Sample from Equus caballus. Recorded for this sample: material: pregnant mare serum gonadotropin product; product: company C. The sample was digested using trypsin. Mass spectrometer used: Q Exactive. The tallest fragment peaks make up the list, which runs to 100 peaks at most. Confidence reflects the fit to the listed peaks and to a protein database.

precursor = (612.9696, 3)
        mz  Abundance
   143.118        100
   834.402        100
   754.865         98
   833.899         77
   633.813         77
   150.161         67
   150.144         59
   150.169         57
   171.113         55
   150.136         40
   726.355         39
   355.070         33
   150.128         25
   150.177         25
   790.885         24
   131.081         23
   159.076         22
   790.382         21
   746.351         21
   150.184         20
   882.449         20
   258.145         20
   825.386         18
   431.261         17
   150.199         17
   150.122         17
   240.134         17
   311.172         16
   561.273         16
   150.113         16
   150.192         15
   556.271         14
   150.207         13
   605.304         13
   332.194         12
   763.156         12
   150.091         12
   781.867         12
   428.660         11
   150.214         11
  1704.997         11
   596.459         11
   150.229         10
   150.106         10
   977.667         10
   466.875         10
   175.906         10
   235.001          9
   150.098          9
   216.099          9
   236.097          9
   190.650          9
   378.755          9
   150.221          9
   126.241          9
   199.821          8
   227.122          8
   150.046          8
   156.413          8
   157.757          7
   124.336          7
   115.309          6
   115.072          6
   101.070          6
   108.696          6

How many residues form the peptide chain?
Peptide length = 20 residues.

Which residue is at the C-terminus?
Lysine, i.e. K.

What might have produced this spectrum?
AVSAGGQGAQQGGHAEVGQK, 99%

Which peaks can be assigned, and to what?
101.070 -> imm(Q), 131.081 -> int. SA-CO, 143.118 -> a2, 159.076 -> int. SA, 171.113 -> b2, 216.099 -> int. SAG, 240.134 -> b3-H2O, 258.145 -> b3, 311.172 -> b4-H2O, 332.194 -> y3, 431.261 -> y4, 556.271 -> y18+++, 561.273 -> y11-NH3++, 605.304 -> y12++, 633.813 -> y13++, 726.355 -> y15++, 746.351 -> y16-NH3++, 754.865 -> y16++, 781.867 -> b18++, 790.382 -> y17++, 790.885 -> y17++ isotope, 825.386 -> y18-NH3++, 833.899 -> y18++, 834.402 -> y18++ isotope, 882.449 -> y9